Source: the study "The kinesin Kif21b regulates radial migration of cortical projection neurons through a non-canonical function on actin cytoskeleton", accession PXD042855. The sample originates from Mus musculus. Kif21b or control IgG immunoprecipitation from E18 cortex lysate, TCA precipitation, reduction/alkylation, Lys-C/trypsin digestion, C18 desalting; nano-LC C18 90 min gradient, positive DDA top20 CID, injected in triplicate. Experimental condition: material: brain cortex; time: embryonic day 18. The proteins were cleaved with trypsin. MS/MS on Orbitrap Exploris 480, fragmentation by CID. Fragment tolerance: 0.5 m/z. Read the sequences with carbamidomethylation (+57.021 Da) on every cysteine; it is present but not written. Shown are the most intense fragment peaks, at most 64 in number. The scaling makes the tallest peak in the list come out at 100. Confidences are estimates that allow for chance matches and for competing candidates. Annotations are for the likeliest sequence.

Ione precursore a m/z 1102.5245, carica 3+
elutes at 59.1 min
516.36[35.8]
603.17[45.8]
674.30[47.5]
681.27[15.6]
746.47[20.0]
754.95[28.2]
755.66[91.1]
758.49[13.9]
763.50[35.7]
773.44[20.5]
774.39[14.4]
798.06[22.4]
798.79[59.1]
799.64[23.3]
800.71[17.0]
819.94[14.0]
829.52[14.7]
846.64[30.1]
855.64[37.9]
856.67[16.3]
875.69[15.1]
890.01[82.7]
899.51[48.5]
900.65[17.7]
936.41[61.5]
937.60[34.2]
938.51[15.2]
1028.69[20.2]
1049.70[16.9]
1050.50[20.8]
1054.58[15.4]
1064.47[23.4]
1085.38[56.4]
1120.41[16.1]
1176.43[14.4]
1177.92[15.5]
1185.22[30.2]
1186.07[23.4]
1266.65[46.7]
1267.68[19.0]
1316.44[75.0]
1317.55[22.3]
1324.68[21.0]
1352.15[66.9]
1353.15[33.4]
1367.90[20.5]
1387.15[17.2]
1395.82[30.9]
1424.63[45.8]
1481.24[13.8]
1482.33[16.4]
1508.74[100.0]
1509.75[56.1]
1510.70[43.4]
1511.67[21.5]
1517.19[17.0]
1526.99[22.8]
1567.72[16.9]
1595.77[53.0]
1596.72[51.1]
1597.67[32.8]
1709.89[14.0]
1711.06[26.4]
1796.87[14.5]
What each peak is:
  516.36 y5
  603.17 y6
  674.30 y7
  773.44 y8
  936.41 y9
  1324.68 y13
  1508.74 y15
  1595.77 y16
  798.79 y16^2
  1028.69 y20^2
  1085.38 y21^2
  1367.90 y26^2
  899.51 b17^2
  1316.44 b25^2
  1352.15 b26^2
  1395.82 b27^2
  1424.63 b28^2
  1481.24 b29^2
  1517.19 b30^2
  1054.58 b21-H2O^2
  1176.43 b23-H2O^2
  754.95 y15^2 or b14-H2O^2
  1120.41 b22-NH3^2 or b22-H2O^2
  1387.15 b27-NH3^2 or b27-H2O^2
  937.60 y9+i
  1509.75 y15+i
  1596.72 y16+i
Candidate: AITSAQGEHQINQ(deam)M(ox)ALSPSGSMLYVASGNAVR, about even, 40%; alternatively AITSAQGEHQIN(deam)QM(ox)ALSPSGSMLYVASGNAVR, less likely, 30%; alternatively AITSAQGEHQ(deam)INQM(ox)ALSPSGSMLYVASGNAVR, less likely, 15%
These differ only in where the modification sits.
Species: Mus musculus | Measured neutral mass: 3304.552 Da